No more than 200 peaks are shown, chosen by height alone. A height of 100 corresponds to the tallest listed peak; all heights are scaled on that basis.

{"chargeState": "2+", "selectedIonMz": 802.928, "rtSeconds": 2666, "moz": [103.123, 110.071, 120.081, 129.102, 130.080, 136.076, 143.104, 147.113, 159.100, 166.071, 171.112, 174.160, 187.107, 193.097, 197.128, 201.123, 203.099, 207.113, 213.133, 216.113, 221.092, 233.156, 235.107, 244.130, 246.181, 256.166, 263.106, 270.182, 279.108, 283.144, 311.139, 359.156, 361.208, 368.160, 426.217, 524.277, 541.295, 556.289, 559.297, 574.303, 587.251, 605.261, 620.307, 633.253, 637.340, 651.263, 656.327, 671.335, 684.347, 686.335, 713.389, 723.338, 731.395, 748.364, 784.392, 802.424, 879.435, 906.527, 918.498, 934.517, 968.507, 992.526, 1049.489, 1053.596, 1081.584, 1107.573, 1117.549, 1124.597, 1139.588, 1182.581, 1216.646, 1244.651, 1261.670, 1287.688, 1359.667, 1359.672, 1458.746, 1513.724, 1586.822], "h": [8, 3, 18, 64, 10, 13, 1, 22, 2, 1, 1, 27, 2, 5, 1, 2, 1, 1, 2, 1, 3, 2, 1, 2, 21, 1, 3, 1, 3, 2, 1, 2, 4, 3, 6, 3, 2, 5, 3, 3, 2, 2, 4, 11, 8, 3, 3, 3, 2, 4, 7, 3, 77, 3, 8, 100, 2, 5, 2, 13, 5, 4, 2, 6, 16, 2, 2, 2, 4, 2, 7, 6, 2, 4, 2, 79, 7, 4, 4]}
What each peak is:
- y1, 147.113
- y2, 246.181
- y3, 361.208
- y4, 524.277
- y5, 671.335
- y8, 968.507
- y9, 1124.597
- b2, 221.092
- b3, 368.160
- b5, 637.340
- b8, 934.517
- b9, 1081.584
- b9^2, 541.295
- b10, 1244.651
- b11, 1359.672
- b12, 1458.746
- y1-H2O, 129.102
- y9-NH3, 1107.573
- a2, 193.097
- a10, 1216.646
- int TV, 201.123
- int YF-CO, 283.144
- int YF, 311.139
- int PTVFYD, 723.338
- Imm-F, 120.081
- Imm-Y, 136.076
Top hit: GYFIRPTVFYDVK [0.99]
Theoretical neutral mass: 1603.8399 Da
Matched intensity: 46%
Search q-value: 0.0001
Residues the ladder does not order: G1-Y2, P6-V8

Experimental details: The protease used was trypsin.